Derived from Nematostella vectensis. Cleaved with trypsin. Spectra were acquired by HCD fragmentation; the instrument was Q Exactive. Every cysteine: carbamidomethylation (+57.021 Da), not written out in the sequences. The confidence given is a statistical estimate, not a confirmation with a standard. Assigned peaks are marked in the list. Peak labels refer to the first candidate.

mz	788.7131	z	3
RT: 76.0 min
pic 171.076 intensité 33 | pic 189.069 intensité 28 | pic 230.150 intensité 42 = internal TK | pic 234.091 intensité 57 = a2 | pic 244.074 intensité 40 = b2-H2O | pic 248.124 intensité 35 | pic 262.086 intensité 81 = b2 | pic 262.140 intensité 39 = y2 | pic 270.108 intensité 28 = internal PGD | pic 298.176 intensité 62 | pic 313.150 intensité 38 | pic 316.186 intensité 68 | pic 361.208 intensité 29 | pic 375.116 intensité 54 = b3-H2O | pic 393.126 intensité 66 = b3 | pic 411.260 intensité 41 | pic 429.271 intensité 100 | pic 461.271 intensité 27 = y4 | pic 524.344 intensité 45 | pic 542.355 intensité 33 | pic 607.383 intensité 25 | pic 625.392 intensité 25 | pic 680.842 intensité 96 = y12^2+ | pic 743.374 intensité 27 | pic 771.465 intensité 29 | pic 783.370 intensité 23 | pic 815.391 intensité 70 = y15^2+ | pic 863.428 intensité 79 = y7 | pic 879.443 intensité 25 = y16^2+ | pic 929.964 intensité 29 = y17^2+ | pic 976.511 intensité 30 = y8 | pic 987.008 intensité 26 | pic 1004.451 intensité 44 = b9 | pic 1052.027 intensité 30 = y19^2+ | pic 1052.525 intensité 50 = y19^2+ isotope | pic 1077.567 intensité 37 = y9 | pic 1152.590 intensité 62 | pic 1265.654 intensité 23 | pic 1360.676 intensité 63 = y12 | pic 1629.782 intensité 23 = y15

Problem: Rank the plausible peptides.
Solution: CTMLTKPGDPGETICEIAKDK
Chance of being right: 99%
Not ruled out: -

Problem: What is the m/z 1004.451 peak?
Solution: m/z 1004.451 is assigned as b9, that is, the first 9 residues (CTMLTKPGD), charge 1+.